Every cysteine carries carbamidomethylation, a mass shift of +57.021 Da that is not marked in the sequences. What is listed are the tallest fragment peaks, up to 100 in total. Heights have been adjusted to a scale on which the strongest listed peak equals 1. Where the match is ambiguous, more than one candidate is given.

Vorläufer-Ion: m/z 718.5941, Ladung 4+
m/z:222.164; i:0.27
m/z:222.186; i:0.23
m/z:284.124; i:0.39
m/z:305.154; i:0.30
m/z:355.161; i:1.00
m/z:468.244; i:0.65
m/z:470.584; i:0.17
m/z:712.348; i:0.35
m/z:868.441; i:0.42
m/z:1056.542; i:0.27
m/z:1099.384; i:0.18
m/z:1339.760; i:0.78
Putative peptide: DPAAIPWSETGAEYVVESTGVFTTTDK [60%]
Precursor neutral mass: 2870.347 Da
What each peak is: 712.348: y(6); 868.441: y(8); 284.124: b(3); 355.161: b(4); 468.244: b(5)

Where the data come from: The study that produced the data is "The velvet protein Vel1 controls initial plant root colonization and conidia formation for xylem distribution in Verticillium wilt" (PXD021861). Sampled organism(s): Verticillium dahliae JR2. Sample conditions: strain: JR2; material: mycelium; medium: potato dextrose medium; time: 72 h growth; extract: GFP-Trap affinity pull-down. Cleavage enzyme: trypsin. The data come from Q Exactive HF. The peak lists were processed by MaxQuant, which moves fragments of known charge to their 1+ m/z.